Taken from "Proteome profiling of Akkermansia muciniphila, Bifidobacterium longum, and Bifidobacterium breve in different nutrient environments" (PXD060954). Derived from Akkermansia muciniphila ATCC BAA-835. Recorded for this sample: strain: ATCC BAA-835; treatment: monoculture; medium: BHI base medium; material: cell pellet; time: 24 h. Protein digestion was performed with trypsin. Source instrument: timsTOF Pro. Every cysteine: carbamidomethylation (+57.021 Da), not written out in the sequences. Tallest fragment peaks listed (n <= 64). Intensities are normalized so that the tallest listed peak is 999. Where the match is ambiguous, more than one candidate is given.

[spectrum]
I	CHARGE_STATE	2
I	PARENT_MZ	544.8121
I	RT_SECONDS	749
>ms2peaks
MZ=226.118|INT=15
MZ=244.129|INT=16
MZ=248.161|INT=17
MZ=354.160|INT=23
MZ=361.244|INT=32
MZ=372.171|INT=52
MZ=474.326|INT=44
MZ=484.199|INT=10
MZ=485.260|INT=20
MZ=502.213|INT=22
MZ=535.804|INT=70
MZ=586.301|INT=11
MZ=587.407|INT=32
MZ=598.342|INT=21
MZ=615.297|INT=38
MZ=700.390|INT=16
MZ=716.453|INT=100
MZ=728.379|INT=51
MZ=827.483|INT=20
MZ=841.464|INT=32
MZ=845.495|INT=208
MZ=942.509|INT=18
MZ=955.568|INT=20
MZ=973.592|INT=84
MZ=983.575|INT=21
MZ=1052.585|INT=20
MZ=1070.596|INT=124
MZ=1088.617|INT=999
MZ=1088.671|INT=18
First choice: DKEEILLTK (almost certain)
Formula: C48H85N11O17
Calculated monoisotopic mass: 1087.6125 Da
Intensity explained: 86%
Cleavages seen: 8 of 8
Protein: Uncharacterized protein (Amuc_0460, B2UNI6)
Residues: 106-114
Organism: Akkermansia muciniphila
Residues whose order the peaks leave open: none
What each peak is: y2 at 248.161 | y3 at 361.244 | y4 at 474.326 | y5 at 587.407 | y6 at 716.453 | y7 at 845.495 | y8 at 973.592 | b2 at 244.129 | b4 at 502.213 | b5 at 615.297 | b6 at 728.379 | b7 at 841.464 | b8 at 942.509 | y7-H2O at 827.483 | b2-H2O at 226.118 | b4-H2O at 484.199 | a6 at 700.390 | p-H2O++ at 535.804 | p at 1088.617 | int(EEIL) at 485.260